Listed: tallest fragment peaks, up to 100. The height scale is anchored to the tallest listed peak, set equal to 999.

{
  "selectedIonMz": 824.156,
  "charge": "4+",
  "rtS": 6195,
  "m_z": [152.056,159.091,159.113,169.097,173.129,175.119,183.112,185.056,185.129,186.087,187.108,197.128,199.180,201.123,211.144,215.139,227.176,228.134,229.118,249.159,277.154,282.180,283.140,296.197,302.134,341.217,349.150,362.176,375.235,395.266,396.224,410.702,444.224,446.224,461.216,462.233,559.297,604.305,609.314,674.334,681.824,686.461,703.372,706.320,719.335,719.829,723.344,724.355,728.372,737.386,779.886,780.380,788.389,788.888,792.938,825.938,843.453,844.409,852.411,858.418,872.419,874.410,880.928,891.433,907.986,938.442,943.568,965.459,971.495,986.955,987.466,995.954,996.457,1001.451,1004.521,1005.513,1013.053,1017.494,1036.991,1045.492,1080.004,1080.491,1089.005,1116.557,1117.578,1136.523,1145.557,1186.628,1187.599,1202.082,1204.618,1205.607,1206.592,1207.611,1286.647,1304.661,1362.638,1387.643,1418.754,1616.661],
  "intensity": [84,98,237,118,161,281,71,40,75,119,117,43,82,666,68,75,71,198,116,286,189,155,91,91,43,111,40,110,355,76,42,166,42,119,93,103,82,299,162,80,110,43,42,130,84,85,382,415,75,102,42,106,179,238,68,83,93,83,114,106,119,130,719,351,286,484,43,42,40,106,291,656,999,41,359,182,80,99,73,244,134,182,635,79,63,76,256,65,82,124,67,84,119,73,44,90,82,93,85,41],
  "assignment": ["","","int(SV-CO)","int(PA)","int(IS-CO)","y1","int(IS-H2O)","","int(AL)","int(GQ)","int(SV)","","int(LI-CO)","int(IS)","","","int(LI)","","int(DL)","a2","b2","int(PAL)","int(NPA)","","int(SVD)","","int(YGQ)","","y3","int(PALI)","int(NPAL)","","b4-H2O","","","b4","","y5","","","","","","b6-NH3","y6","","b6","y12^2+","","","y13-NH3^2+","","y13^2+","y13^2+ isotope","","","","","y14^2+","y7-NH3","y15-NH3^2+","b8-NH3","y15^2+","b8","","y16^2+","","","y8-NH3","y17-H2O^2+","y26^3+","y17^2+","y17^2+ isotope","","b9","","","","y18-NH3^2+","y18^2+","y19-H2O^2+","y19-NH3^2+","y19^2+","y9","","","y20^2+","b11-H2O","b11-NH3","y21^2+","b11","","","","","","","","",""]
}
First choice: LYGQFNPALISVDDGQQTETQIRDNDLSR
P(correct): 99%
Lower-ranked matches: -
Matched intensity: 74%; Source protein: Porin domain-containing protein (SPO2289, Q5LR42); Protein's organism: Ruegeria pomeroyi

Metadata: The study covers Alteromonas macleodii and Ruegeria pomeroyi DSS-3. Recorded for this sample: strain: DSS-3; material: cells; medium: glucose + acetate. Proteins were proteolysed with trypsin. The experiment used Orbitrap Fusion as its mass spectrometer.